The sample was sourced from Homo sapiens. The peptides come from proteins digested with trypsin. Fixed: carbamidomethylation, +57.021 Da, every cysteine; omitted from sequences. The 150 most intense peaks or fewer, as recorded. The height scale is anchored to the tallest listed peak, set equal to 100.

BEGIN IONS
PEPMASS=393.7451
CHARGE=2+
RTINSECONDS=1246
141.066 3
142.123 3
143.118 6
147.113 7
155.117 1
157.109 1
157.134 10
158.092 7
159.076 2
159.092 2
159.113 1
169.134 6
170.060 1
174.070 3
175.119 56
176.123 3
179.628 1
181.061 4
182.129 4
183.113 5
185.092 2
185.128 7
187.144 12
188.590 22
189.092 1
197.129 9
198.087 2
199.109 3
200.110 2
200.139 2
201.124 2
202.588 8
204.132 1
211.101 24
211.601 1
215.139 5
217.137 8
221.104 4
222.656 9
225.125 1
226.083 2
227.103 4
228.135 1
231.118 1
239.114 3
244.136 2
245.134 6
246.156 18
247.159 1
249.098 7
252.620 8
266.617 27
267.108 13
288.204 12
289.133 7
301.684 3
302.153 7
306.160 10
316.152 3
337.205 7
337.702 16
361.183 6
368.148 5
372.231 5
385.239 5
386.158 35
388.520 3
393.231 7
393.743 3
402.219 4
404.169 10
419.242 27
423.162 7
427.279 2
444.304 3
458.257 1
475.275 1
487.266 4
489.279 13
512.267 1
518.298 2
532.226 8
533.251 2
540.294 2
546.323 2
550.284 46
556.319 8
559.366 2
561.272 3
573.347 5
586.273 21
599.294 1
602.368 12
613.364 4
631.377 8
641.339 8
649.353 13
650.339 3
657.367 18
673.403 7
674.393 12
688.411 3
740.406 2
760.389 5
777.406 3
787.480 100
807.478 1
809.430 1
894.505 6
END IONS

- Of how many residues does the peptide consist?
  It has 7 residues.

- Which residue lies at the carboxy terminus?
  Arginine (R).

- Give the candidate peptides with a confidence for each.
  1. LALKDAR (high)

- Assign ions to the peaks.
  157.11: y1-H2O
157.13: a2
158.09: y1-NH3
175.12: y1
176.12: y1 13C
185.13: b2
246.16: y2
247.16: y2 13C
301.68: y5++
337.21: y6++
361.18: y3
393.74: precursor++
489.28: y4
602.37: y5
673.40: y6

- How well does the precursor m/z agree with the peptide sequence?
  Calculated m/z 393.7452 implies an error of -0.4 ppm.